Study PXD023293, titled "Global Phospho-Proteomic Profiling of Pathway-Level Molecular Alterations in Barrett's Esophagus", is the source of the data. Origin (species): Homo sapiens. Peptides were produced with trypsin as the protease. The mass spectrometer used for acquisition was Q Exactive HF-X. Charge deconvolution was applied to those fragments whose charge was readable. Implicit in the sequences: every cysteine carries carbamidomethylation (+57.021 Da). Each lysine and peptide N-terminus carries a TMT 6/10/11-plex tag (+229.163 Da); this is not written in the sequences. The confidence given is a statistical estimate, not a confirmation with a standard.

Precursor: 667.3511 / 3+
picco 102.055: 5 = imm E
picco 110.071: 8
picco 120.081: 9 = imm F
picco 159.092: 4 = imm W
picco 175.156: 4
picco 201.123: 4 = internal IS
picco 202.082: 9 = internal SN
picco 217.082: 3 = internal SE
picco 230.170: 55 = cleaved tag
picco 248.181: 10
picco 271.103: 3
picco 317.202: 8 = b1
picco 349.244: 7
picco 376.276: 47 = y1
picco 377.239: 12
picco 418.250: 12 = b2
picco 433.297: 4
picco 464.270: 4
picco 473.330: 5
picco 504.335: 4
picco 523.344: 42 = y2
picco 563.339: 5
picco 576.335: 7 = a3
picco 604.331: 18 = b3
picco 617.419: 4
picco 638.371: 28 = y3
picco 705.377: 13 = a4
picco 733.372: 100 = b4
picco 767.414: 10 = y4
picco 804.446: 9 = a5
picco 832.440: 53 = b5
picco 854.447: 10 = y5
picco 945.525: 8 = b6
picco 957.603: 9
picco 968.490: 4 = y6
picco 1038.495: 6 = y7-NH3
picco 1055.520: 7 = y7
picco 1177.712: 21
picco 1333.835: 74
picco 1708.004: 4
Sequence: STWEVISNSEDFK (very strong, 99%)
Mods: only the fixed ones
Mass error: +0.5 ppm
Cleavages seen: 12 of 12
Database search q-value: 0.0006
Protein's organism: Homo sapiens